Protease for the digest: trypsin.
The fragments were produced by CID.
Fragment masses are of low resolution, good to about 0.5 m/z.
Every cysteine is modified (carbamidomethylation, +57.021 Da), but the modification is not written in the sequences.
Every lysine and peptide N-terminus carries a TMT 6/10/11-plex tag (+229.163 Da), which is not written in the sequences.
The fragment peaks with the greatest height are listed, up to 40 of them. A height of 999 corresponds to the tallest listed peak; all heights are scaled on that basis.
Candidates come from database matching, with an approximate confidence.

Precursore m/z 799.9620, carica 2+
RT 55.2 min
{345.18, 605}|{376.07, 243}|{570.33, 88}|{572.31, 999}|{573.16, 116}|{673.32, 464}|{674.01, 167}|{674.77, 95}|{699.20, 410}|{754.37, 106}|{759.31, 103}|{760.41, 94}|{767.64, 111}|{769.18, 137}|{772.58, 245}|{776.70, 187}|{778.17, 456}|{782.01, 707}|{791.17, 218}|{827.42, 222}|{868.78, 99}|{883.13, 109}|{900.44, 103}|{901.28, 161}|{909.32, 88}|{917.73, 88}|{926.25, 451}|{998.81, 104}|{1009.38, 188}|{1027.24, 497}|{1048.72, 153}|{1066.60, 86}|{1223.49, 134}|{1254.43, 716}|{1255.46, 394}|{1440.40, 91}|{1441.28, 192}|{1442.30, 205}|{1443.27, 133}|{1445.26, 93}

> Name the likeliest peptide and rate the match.
- DPQEQVTPVK, probability 99%

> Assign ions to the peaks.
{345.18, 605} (b1)|{376.07, 243} (y1)|{570.33, 88} (b3 or y8-18(2+))|{572.31, 999} (y3)|{573.16, 116} (y3 M+1)|{673.32, 464} (y4)|{674.01, 167} (?)|{674.77, 95} (?)|{699.20, 410} (b4)|{754.37, 106} (y5-18)|{759.31, 103} (?)|{760.41, 94} (?)|{767.64, 111} (?)|{769.18, 137} (?)|{772.58, 245} (y5)|{776.70, 187} (?)|{778.17, 456} (?)|{782.01, 707} (?)|{791.17, 218} (precursor-18(2+))|{827.42, 222} (b5)|{868.78, 99} (?)|{883.13, 109} (?)|{900.44, 103} (y6)|{901.28, 161} (?)|{909.32, 88} (b6-17)|{917.73, 88} (?)|{926.25, 451} (b6)|{998.81, 104} (?)|{1009.38, 188} (b7-18)|{1027.24, 497} (b7)|{1048.72, 153} (?)|{1066.60, 86} (?)|{1223.49, 134} (b9)|{1254.43, 716} (y9)|{1255.46, 394} (y9 M+1)|{1440.40, 91} (?)|{1441.28, 192} (?)|{1442.30, 205} (?)|{1443.27, 133} (?)|{1445.26, 93} (?)

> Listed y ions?
y1, y3, y4, y5, y6 and y9.

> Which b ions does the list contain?
b1, b4, b5, b6, b7 and b9.

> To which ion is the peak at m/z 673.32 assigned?
The m/z 673.32 peak is y4, meaning the last 4 residues (TPVK), charge 1+.

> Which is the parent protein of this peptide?
Inositol 1,4,5-trisphosphate-gated calcium channel ITPR1 (ITPR1, Q14643, Homo sapiens), residues 794 to 803 (other genes whose proteins hold it: 1).